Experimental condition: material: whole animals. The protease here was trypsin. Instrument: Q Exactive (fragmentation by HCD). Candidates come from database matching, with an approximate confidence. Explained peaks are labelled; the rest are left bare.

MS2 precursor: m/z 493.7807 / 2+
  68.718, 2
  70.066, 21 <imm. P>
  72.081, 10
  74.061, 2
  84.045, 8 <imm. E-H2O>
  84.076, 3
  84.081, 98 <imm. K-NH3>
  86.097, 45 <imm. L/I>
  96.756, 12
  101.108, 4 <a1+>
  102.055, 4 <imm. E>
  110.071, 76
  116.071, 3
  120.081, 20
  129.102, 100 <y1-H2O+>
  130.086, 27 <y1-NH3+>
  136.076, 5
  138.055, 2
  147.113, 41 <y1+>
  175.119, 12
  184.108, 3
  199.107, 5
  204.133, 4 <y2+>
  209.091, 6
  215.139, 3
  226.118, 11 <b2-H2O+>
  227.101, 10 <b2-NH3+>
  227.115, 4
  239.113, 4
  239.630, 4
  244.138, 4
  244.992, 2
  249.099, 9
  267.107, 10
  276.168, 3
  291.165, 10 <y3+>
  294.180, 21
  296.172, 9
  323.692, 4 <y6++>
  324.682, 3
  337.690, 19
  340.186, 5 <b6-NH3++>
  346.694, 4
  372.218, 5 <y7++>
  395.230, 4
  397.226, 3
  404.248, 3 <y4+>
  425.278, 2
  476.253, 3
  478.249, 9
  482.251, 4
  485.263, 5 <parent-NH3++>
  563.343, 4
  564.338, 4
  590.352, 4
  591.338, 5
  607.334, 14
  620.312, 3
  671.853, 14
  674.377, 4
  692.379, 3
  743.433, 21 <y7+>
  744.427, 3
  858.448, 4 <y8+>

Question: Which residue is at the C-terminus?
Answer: Lysine (K).

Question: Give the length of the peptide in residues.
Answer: Length: 9 residues.

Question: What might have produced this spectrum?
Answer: {"KDPEIISGK": "good, 95%"}

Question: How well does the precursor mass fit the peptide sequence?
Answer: Error in ppm: +2.5 (calculated m/z 493.7795).

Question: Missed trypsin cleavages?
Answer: 1, namely after K1.